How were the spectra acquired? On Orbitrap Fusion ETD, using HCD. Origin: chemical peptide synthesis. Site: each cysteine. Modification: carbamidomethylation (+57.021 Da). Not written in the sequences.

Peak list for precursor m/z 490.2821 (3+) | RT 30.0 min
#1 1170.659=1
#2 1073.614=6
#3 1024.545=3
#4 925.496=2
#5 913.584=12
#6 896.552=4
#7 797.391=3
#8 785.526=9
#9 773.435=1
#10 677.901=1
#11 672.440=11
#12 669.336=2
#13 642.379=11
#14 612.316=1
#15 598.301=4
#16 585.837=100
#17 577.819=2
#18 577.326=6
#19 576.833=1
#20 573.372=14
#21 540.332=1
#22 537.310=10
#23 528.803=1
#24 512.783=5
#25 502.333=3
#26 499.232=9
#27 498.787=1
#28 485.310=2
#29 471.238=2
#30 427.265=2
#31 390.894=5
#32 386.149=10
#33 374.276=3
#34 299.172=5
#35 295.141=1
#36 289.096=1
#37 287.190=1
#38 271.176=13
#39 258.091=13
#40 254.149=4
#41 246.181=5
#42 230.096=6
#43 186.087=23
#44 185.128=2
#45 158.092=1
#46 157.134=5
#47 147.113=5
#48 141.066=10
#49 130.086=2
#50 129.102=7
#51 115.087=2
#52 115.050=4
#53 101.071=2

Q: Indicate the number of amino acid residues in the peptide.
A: The peptide is 14 residues long.

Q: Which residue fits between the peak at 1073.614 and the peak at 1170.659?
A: The step is 97.045; proline (P) has residue mass 97.053 and matches it.

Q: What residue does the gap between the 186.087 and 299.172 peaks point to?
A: The residue mass of leucine or isoleucine (L/I) is 113.084, which matches the gap of 113.085.

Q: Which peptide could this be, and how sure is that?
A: GGALPCQLVAQKVK
Confidence: almost certain, 99%

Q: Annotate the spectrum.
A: 585.84 y10^2, 186.09 b3, 573.37 y5, 258.09 int PC, 271.18 a4, 913.58 y8, 672.44 y6, 642.38 y11^2, 537.31 y9^2, 386.15 int PCQ, 785.53 y7, 499.23 int LPCQ, 129.10 y1-18, 230.10 int PC-28, 1073.61 y9, 577.33 y10-17^2, 157.13 int AL-28, 299.17 b4, 147.11 y1, 246.18 y2, 598.30 int PCQLV, 115.05 b2, 896.55 y8-17, 797.39 b8, 502.33 y4, 374.28 y3, 577.82 y10-17^2 iso1, 427.27 int VAQK, 669.34 int PCQLVA, 130.09 y1-17, 485.31 y4-17, 185.13 int AL, 101.07 imm. Q, 289.10 int CQ, 677.90 y12^2, 1170.66 y10, 287.19 y5^2, 158.09 a3